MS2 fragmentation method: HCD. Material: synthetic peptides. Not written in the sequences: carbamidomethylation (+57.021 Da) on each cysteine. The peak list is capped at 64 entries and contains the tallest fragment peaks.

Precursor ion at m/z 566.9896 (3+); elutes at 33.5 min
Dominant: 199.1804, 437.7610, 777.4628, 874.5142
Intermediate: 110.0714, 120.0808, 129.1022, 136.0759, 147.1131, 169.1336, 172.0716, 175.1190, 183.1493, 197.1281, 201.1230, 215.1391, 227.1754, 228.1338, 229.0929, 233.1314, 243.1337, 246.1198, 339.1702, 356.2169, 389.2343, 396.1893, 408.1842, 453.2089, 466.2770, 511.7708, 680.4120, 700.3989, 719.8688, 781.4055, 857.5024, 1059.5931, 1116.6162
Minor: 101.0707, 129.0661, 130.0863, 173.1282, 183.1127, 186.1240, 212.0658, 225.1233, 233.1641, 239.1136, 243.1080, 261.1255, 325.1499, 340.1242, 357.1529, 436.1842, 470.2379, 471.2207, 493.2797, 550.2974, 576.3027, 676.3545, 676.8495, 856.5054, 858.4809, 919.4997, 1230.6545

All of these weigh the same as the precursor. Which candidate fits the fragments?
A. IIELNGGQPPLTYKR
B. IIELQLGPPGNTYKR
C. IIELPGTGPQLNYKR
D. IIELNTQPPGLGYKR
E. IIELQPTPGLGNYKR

Answer: A
b and y ions matched: 12 for A, 5 for B, 5 for C, 6 for D and 5 for E.

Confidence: high
Peak labels: 101.0707 (imm Q) | 136.0759 (imm Y) | 172.0716 (int. NG) | 175.1190 (y1) | 197.1281 (int. LT-H2O) | 199.1804 (a2) | 215.1391 (int. LT) | 225.1233 (int. IE-H2O) | 227.1754 (b2) | 228.1338 (int. LN) | 229.0929 (int. NGG) | 243.1080 (int. GGQ) | 243.1337 (int. IE) | 356.2169 (b3) | 357.1529 (int. NGGQ) | 389.2343 (y6++) | 437.7610 (y7++) | 466.2770 (y3) | 493.2797 (y8-NH3++) | 550.2974 (y4-NH3) | 680.4120 (y5) | 700.3989 (int. PPLTYK) | 777.4628 (y6) | 856.5054 (y7-H2O) | 874.5142 (y7) | 1059.5931 (y9) | 1116.6162 (y10) | 1230.6545 (y11)